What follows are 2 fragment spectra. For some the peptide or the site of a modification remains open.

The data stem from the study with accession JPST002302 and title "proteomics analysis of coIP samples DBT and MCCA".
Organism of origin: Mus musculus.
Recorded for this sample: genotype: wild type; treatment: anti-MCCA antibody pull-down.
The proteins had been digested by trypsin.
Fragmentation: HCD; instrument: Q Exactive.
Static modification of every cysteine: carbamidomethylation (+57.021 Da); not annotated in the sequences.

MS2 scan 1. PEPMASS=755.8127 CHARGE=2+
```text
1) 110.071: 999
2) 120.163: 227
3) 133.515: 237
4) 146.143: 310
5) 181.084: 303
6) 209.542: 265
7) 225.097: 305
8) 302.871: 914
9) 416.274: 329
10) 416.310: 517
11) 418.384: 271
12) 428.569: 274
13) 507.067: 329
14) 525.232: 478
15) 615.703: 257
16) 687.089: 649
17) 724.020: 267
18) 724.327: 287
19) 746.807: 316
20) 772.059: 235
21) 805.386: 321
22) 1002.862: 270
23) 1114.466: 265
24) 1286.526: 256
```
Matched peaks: 525.232 [y5]; 724.327 [y7]; 1286.526 [y13]; 225.097 [b2]; 746.807 [prec-H2O^2]; 110.071 [H immonium]
Proposed peptide: HSGDFGADAQGAM(+31.99)SK
How sure: 40%

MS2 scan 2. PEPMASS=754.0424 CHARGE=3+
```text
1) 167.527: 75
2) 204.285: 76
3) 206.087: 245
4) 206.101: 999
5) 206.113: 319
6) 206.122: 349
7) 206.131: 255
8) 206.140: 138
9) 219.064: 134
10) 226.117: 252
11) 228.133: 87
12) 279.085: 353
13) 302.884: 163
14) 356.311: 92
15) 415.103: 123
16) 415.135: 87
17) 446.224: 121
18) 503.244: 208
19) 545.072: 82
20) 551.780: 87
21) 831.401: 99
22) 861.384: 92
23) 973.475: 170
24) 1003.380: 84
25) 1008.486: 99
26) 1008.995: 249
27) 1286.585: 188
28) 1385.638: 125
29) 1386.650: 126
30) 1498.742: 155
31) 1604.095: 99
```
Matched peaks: 446.224 [y4]; 503.244 [y5]; 1008.486 [y9]; 1286.585 [y11]; 1385.638 [y12]; 1498.742 [y13]; 831.401 [y14^2]; 973.475 [y18^2]; 1008.995 [y19^2]; 226.117 [b3-H2O]; 228.133 [int(VAG)]; 1386.650 [y12+i]
Proposed peptide: GSVAGGAVYLVYDQELLGPSDK, carrying a sodium ion in place of a proton (+21.982 Da) at an undetermined site
How sure: 40%